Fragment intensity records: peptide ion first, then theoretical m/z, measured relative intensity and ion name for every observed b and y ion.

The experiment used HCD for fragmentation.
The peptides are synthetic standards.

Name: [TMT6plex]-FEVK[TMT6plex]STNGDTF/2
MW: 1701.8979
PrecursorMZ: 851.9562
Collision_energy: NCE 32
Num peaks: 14
267.13 3 y2
377.24 8 b1
506.28 17 b2
575.85 9 b6^2
605.35 8 b3
632.87 14 b7^2
661.38 7 b8^2
718.89 100 b9^2
769.42 20 b10^2
962.61 4 b4
1098.56 7 y8
1197.63 8 y9
1326.67 8 y10
1436.78 2 b9

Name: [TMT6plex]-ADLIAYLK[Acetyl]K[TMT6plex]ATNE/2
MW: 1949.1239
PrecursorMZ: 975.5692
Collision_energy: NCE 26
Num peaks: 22
262.10 2 y2
301.21 14 b1
416.23 77 b2
434.19 2 y4
529.32 32 b3
642.40 70 b4
713.44 46 b5
758.98 100 b9^2
791.45 36 y5
794.50 87 b10^2
845.02 76 b11^2
876.50 28 b6
902.04 92 b12^2
961.55 32 y6
989.59 27 b7
1074.64 24 y7
1159.69 16 b8
1237.70 20 y8
1308.74 34 y9
1421.82 9 y10
1534.90 17 y11
1649.93 4 y12

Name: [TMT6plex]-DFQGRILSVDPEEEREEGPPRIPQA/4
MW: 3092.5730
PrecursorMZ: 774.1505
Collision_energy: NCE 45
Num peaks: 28
218.11 8 y2
315.17 25 y3
345.20 35 b1
417.23 20 b5^2
428.25 3 y4
473.77 2 b6^2
492.27 16 b2
530.31 6 b7^2
573.83 12 b8^2
584.35 3 y5
620.32 18 b3
623.36 7 b9^2
625.34 6 y11^2
677.35 10 b4
680.87 100 b10^2
689.86 9 y12^2
754.38 6 y13^2
772.72 5 b18^3
778.46 8 y7
793.92 6 b12^2
835.48 20 y8
858.44 3 b13^2
867.43 30 y15^2
922.97 2 b14^2
964.52 6 y9
1059.61 2 b7
1093.56 5 y10
1360.74 4 b10

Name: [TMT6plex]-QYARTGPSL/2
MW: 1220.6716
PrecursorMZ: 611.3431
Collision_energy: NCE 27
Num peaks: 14
316.19 59 y3
358.23 100 b1
373.21 23 y4
374.72 41 b4^2
425.24 21 b5^2
453.75 18 b6^2
474.26 20 y5
521.29 21 b2
545.80 71 b8^2
592.33 20 b3
630.36 11 y6
701.39 25 y7
748.43 14 b4
864.46 62 y8

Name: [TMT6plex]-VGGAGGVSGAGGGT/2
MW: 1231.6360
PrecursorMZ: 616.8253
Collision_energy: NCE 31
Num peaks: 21
120.07 12 y1
177.09 16 y2
234.11 2 y3
291.13 15 y4
329.24 13 b1
362.17 6 y5
386.26 5 b2
419.19 8 y6
443.28 5 b3
506.22 14 y7
514.32 21 b4
571.34 16 b5
628.36 84 b6
727.43 100 b7
790.37 2 y11
814.46 53 b8
871.48 47 b9
942.52 68 b10
999.54 36 b11
1056.56 22 b12
1113.58 2 b13

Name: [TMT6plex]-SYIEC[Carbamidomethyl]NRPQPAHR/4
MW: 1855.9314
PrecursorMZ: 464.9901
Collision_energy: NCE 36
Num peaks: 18
175.12 55 y1
240.64 2 y4^2
312.18 6 y2
317.20 29 b1
383.21 6 y3
431.24 3 y7^2
459.90 3 y11^3
480.27 100 b2
488.27 11 y8^2
568.28 33 y9^2
576.79 4 b7^2
593.35 21 b3
608.33 11 y5
625.31 3 b8^2
632.80 31 y10^2
689.34 5 y11^2
705.38 17 y6
722.39 5 b4

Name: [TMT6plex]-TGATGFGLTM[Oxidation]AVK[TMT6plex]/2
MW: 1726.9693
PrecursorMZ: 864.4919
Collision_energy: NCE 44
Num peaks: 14
331.22 40 b1
376.28 100 y1
388.24 44 b2
459.28 52 b3
475.34 32 y2
546.38 26 y3
560.32 28 b4
617.35 38 b5
693.42 1 y4
764.41 24 b6
821.44 51 b7
907.55 3 y6
934.52 16 b8
1035.57 10 b9

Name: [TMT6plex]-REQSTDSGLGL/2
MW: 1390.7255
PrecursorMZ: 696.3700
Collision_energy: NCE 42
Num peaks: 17
132.10 24 y1
189.12 27 y2
302.21 2 y3
386.27 9 b1
416.23 6 b5^2
473.74 100 b6^2
515.31 7 b2
517.26 24 b7^2
545.77 39 b8^2
602.31 5 b9^2
630.82 4 b10^2
643.37 2 b3
730.40 1 b4
831.45 2 b5
946.48 19 b6
1033.51 5 b7
1090.53 17 b8

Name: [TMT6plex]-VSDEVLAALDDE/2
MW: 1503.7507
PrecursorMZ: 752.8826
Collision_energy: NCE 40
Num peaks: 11
148.06 15 y1
263.09 15 y2
329.24 11 b1
378.11 3 y3
416.27 3 b2
531.30 28 b3
660.34 73 b4
759.41 100 b5
872.49 28 b6
943.53 16 b7
1014.57 6 b8